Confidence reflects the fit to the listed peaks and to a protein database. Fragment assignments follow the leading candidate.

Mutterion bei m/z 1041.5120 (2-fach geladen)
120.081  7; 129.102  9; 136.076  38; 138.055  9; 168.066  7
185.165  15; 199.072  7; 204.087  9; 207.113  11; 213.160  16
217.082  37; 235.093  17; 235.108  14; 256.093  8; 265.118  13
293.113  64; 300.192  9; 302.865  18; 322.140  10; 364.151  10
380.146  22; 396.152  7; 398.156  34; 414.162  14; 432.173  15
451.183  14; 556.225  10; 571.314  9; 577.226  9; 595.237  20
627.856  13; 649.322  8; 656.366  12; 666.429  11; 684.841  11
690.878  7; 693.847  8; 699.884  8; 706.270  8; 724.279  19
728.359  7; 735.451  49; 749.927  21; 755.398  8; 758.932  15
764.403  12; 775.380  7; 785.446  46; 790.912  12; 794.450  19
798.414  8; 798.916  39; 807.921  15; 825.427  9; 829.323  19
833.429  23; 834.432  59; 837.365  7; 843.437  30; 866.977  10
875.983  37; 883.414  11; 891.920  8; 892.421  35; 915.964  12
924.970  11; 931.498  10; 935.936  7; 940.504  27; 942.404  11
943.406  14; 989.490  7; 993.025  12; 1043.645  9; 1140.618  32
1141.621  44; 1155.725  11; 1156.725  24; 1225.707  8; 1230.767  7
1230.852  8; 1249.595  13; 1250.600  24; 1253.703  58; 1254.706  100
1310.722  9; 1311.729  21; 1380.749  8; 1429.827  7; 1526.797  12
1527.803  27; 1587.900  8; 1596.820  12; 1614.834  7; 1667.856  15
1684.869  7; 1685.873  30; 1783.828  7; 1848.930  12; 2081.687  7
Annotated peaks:
235.093 → y2
398.156 → y3
556.225 → y5
829.323 → y8
942.404 → y9
1249.595 → y12
891.920 → y16++
213.160 → b2
300.192 → b3
666.429 → b6
833.429 → b7
1140.618 → b10
1253.703 → b11
1310.722 → b12
1526.797 → b14
1684.869 → b16
217.082 → y2-H2O
380.146 → y3-H2O
451.183 → y4-H2O
883.414 → y16-NH3++
735.451 → b7-H3PO4
1155.725 → b11-H3PO4
798.414 → b15-H2O++
1667.856 → b16-NH3
834.432 → b16-NH3++
915.964 → b17-NH3++
185.165 → a2
1225.707 → a11
322.140 → int(SAY)
364.151 → int(AYE)
136.076 → immonium Y
1141.621 → b10 13C
Likeliest peptide: VLSPLRS(+79.97)PPLIGSESAYES, probability 0.99
Precursor mass error: +0.6 ppm
Intensity explained: 38%
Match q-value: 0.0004
Protein: Microtubule-associated protein 1B (MAP1B, P46821)
Protein positions: 1394-1412
Specificity: one end was not made by the enzyme
Order not fixed by the main ion series: V1-L2, P4-R6, P8-L10, S13-E14, S15-A16, E18-S19

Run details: Sample organism: Homo sapiens. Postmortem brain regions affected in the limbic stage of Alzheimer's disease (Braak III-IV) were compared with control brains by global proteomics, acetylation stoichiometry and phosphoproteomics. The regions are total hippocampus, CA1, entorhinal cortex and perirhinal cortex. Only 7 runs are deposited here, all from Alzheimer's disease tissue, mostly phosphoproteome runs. Recorded for this sample: material: brain tissue, entorhinal cortex; clinical group: Alzheimer's disease (Braak stage III-IV); extract: Fe(III)-IMAC phosphopeptide enrichment. The proteins had been digested by trypsin. Note that the data were acquired on Q Exactive HF with HCD fragmentation.